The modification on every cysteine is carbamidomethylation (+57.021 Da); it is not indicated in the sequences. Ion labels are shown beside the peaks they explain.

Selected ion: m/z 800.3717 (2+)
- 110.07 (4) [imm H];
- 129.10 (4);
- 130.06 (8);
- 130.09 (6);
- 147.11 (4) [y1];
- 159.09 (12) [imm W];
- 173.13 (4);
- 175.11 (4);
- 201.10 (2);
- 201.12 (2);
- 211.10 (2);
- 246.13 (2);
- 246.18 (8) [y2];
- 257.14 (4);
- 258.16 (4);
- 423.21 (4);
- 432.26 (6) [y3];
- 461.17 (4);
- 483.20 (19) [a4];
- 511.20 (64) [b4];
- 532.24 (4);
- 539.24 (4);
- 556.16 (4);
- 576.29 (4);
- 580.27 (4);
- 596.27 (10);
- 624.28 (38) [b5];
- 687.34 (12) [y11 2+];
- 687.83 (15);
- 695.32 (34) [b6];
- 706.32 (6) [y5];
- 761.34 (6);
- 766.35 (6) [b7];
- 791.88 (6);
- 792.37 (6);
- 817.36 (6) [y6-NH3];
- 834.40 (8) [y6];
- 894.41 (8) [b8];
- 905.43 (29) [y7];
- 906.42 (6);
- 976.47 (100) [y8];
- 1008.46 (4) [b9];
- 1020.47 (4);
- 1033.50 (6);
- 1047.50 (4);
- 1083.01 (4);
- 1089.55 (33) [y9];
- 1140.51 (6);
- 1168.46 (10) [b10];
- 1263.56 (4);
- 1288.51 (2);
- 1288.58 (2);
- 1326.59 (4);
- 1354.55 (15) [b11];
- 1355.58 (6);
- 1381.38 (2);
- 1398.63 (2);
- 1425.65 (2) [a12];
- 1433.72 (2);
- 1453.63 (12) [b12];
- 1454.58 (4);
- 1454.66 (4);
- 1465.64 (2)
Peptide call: (pyro)-QDFHIAAQNCWVK
Chance of being right: 99%
Modified residues: cyclisation to pyroglutamate on the N-terminus
Calculated monoisotopic mass: 1598.7300 Da
Matched intensity: 71%
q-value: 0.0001
Source protein: Triosephosphate isomerase, cytosolic (CEY00_Acc03686, A0A2R6RTD7)
Species: Actinidia chinensis

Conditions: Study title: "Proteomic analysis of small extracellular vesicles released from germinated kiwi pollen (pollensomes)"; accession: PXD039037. Sample: Actinidia chinensis. The sample: material: extracellular vesicles from pollen; treatment: germinated pollen; medium: germination medium (10% sucrose, boric acid, calcium nitrate). Proteolysis: trypsin. For these measurements the instrument was TripleTOF 6600.